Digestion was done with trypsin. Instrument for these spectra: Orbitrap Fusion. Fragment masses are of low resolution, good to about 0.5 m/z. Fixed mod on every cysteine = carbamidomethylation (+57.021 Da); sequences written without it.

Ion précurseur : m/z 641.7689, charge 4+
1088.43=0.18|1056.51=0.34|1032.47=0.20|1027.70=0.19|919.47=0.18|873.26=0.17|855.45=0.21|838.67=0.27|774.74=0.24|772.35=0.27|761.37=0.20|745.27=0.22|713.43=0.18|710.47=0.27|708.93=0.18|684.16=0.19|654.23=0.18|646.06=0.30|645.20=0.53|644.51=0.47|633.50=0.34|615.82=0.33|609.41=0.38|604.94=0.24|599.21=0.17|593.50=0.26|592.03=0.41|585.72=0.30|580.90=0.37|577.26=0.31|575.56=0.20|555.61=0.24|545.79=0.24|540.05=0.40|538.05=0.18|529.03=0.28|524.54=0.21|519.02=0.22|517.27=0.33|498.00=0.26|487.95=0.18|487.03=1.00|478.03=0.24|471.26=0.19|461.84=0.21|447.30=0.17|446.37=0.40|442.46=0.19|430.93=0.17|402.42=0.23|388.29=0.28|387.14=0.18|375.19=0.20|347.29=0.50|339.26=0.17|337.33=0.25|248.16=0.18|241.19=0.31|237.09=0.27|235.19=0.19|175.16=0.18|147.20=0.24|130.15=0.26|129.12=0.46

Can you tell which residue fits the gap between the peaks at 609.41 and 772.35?
The separation is 162.94, consistent with tyrosine (Y) at residue mass 163.06.

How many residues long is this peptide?
The peptide is 22 residues long.

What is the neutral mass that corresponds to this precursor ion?
Multiplying (m/z − 1.00728) by 4 gives a neutral mass of 2563.046 Da.

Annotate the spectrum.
{"y7 or b10²⁺": 645.20, "y3": 347.29, "y1-H2O": 129.12, "y4": 446.37, "b5": 609.41, "y5": 517.27, "b6": 772.35, "b13²⁺": 838.67, "y1": 147.20}

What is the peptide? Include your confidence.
{"GREEHYEEEEEEEEDGAAVAEK": "99%"}

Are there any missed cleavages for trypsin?
Count: 1. Location: after R2.

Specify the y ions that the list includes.
y1, y3, y4 and y5.

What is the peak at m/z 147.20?
m/z 147.20, ion y1, the last residue (K), charge 1+.

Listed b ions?
b5, b6 and b13.